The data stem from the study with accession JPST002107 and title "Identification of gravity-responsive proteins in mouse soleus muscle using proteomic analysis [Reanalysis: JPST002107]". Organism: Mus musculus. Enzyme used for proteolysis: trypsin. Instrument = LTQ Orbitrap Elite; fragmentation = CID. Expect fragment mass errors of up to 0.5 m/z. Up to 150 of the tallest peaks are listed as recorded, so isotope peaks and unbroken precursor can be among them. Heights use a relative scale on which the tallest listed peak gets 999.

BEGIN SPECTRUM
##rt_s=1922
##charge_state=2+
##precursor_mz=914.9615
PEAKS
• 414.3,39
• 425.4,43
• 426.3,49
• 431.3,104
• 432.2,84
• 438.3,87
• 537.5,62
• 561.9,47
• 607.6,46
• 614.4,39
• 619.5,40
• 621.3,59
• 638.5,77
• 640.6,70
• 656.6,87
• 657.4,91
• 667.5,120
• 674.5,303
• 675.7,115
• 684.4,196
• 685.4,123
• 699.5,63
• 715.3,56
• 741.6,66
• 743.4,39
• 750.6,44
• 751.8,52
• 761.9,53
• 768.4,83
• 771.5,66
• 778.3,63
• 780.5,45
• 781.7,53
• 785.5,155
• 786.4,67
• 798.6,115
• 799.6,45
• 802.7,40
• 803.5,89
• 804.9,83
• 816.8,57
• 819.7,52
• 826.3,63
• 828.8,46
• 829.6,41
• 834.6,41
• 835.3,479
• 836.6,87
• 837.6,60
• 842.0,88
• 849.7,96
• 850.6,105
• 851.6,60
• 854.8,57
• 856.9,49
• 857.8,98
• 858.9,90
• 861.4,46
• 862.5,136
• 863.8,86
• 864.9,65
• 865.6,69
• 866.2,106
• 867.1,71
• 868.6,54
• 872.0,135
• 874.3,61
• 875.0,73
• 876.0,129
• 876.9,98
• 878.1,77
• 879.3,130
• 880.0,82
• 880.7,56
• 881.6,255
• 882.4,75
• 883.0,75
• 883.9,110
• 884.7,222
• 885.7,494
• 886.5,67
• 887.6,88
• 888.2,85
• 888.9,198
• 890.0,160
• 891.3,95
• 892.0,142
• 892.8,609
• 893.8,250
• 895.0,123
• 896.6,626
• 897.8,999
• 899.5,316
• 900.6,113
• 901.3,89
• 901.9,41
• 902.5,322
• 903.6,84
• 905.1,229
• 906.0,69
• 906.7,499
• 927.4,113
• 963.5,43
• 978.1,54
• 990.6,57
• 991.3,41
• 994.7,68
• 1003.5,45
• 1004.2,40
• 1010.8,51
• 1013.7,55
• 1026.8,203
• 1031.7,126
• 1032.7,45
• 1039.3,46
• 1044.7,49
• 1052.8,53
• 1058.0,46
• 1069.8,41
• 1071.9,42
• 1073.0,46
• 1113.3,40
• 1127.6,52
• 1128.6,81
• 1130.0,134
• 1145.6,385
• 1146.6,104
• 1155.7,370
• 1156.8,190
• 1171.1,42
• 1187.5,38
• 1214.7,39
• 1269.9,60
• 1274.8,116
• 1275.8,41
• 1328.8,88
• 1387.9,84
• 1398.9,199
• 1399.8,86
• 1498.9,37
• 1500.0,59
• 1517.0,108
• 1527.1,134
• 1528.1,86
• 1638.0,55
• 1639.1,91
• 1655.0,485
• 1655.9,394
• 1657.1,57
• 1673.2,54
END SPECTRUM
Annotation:
y3 +QKR: 431.3
y5 +NE: 674.5
y6 +E: 803.5
y7 +V: 902.5
y8 +E: 1031.7
y9 +N: 1145.6
y10 +E: 1274.8
y11 +L: 1387.9
y12 +E: 1517.0
b5: 684.4
b6 +N: 798.6
b7 +E: 927.4
b8 +V: 1026.8
b9 +E: 1155.7
b10 +N: 1269.9
b11 +E: 1398.9
b13 +QK: 1655.0
y5-17: 657.4
y6-18: 785.5
y9-17: 1128.6
b3-17: 425.4
b4-18: 537.5
b5-17: 667.5
b6-18: 780.5
a5 or y5-18: 656.6
b6 iso1: 799.6
y7 iso1: 903.6
y8 iso1: 1032.7
y9 iso1: 1146.6
b9 iso1: 1156.8
y10 iso1: 1275.8
b11 iso1: 1399.8
b13 iso1: 1655.9
Peptide: (cam)-VRELENEVENEQKR
P(correct): 55%
Lower-ranked matches: VRE(cam)LENEVENEQKR (10%); something else (35%)
Too few site-determining ions to place the modification firmly.